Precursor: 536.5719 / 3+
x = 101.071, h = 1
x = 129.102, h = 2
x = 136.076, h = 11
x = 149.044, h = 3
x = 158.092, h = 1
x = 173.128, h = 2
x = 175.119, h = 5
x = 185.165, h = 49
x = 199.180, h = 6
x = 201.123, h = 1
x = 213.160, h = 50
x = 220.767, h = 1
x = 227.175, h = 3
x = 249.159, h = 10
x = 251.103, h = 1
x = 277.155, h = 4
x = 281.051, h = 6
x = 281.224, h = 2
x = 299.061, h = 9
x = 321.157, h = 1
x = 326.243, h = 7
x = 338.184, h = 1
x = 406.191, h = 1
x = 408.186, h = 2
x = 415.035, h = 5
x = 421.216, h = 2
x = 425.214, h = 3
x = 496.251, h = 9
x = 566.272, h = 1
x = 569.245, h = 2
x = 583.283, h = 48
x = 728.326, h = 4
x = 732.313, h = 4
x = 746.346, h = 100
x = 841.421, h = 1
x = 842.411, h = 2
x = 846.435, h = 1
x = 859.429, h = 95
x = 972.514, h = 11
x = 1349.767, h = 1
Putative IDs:
#1 SLTSDDSAVYYC(cam)AR	0.90
Modifications: carbamidomethylation on C12 | Elemental formula: C67H102N18O26S | Calculated monoisotopic mass: 1606.6933 Da | Precursor error: +0.3 ppm | Share of listed intensity explained: 6% | Neutral mass: 1606.694 Da
Marked peaks:
x = 101.071, h = 1, id = n/a
x = 129.102, h = 2, id = n/a
x = 136.076, h = 11, id = imm(Y)
x = 149.044, h = 3, id = n/a
x = 158.092, h = 1, id = y1-NH3
x = 173.128, h = 2, id = a2
x = 175.119, h = 5, id = y1
x = 185.165, h = 49, id = n/a
x = 199.180, h = 6, id = n/a
x = 201.123, h = 1, id = b2
x = 213.160, h = 50, id = n/a
x = 220.767, h = 1, id = n/a
x = 227.175, h = 3, id = n/a
x = 249.159, h = 10, id = n/a
x = 251.103, h = 1, id = n/a
x = 277.155, h = 4, id = n/a
x = 281.051, h = 6, id = n/a
x = 281.224, h = 2, id = n/a
x = 299.061, h = 9, id = n/a
x = 321.157, h = 1, id = n/a
x = 326.243, h = 7, id = n/a
x = 338.184, h = 1, id = n/a
x = 406.191, h = 1, id = y3
x = 408.186, h = 2, id = n/a
x = 415.035, h = 5, id = n/a
x = 421.216, h = 2, id = n/a
x = 425.214, h = 3, id = n/a
x = 496.251, h = 9, id = n/a
x = 566.272, h = 1, id = n/a
x = 569.245, h = 2, id = y4
x = 583.283, h = 48, id = n/a
x = 728.326, h = 4, id = n/a
x = 732.313, h = 4, id = y5
x = 746.346, h = 100, id = n/a
x = 841.421, h = 1, id = n/a
x = 842.411, h = 2, id = n/a
x = 846.435, h = 1, id = n/a
x = 859.429, h = 95, id = n/a
x = 972.514, h = 11, id = n/a
x = 1349.767, h = 1, id = n/a

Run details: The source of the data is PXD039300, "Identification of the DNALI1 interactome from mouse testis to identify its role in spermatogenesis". The analysed material came from Mus musculus. Sample details: material: testis; genotype: wild type; treatment: anti-DNALI1 immunoprecipitation; extract: anti-DNALI1 immunoprecipitate; method: Orbitrap Fusion HCD DDA. Proteolysis: trypsin. These are deconvoluted peaks, so an ion of higher charge, the precursor included, can appear at its 1+ m/z.